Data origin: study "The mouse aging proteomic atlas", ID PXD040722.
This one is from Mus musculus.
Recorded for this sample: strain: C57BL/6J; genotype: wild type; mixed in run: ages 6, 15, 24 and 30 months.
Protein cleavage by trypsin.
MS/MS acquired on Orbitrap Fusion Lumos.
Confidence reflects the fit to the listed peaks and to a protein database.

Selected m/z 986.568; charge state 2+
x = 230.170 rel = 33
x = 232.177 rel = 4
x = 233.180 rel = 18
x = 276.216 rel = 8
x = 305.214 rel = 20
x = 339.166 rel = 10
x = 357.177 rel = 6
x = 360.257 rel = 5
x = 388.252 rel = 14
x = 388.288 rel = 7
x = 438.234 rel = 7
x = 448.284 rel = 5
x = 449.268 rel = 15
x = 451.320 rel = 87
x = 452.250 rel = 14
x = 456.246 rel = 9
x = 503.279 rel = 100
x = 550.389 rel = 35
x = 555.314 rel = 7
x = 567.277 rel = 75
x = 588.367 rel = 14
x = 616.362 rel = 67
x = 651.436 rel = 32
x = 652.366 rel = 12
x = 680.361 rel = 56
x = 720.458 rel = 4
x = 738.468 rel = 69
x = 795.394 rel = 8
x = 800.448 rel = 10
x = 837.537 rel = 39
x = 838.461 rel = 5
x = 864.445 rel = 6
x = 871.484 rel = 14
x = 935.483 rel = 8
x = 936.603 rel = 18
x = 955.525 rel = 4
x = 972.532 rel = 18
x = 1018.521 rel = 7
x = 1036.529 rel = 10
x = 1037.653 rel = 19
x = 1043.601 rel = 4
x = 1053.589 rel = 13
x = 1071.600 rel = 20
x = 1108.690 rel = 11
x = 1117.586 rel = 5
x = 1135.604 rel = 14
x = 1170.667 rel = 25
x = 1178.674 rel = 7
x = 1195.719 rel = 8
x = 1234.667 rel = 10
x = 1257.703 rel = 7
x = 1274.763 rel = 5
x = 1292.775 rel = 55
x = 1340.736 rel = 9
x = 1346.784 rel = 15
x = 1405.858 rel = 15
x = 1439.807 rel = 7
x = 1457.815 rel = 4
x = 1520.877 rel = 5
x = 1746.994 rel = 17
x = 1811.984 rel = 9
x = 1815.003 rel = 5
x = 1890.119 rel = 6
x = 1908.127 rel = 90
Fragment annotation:
mz,ion
451.320,y1+ +K(tmtpro)
550.389,y2+ +V
651.436,y3+ +T
738.468,y4+ +S
837.537,y5+ +V
936.603,y6+ +V
1037.653,y7+ +T
1108.690,y8+ +A
1195.719,y9+ +S
1292.775,y10+ +P
1405.858,y11+ +L
1520.877,y12+ +D
452.250,b1+ +(tmtpro)-M(ox)
567.277,b2+ +D
680.361,b3+ +L
864.445,b5+ +PS
935.483,b6+ +A
1036.529,b7+ +T
1135.604,b8+ +V
1234.667,b9+ +V
720.458,y4-H2O+
1274.763,y10-H2O+
503.279,b2-CH4SO+
616.362,b3-CH4SO+
800.448,b5-CH4SO+
871.484,b6-CH4SO+
972.532,b7-CH4SO+
1018.521,b7-H2O+
1071.600,b8-CH4SO+
1117.586,b8-H2O+
1170.667,b9-CH4SO+
1257.703,b10-CH4SO+
1457.815,b12-CH4SO+
652.366,a3+
357.177,int. PSAT
456.246,int. PSATV
555.314,int. PSATVV
305.214,whole tag
Leading candidate: (tmtpro)-M(ox)DLPSATVVSTVK(tmtpro)
ID confidence: almost certain, 99%
Molecular formula: C74[13C]14H152N16[15N]4O27S
Calculated mass: 1971.1208 Da
Cleavages seen: 12 of 12
Protein: Keratin, type II cytoskeletal 80 (Krt80, Q0VBK2)
Residues: 394-406
Residues whose order the peaks leave open: none